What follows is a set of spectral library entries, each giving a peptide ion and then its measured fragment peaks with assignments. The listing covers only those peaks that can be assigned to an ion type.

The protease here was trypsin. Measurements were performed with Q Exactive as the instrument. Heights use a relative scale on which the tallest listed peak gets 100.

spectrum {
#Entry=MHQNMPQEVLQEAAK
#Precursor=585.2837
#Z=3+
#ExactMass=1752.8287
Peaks
129.102,34.2 = y1-18
130.087,10.7 = y1-17
147.113,34.2 = y1
198.124,20.3 = internal PQ-28
218.150,11.3 = y2
226.119,76.8 = internal PQ
229.118,6.1 = internal EV
242.150,21.4 = internal LQ
258.108,28.4 = internal QE
269.107,62.3 = b2
289.187,25.5 = y3
329.145,9.1 = internal QEA
355.162,35.5 = internal PQE
374.150,6.0 = internal QNM
397.166,29.2 = b3
400.183,7.7 = internal QEAA
400.219,11.1 = y4-18
418.230,29.3 = y4
494.182,6.1 = b4-17
511.209,77.0 = b4
528.277,8.1 = y5-18
529.262,21.4 = y5-17
546.288,33.9 = y5
625.222,23.5 = b5-17
642.250,100.0 = b5
659.373,69.7 = y6
758.440,32.1 = y7
867.362,9.8 = b7
869.475,9.2 = y8-18
887.483,33.9 = y8
996.404,20.1 = b8
998.512,18.8 = y9-17
}
Probability correct: 0.99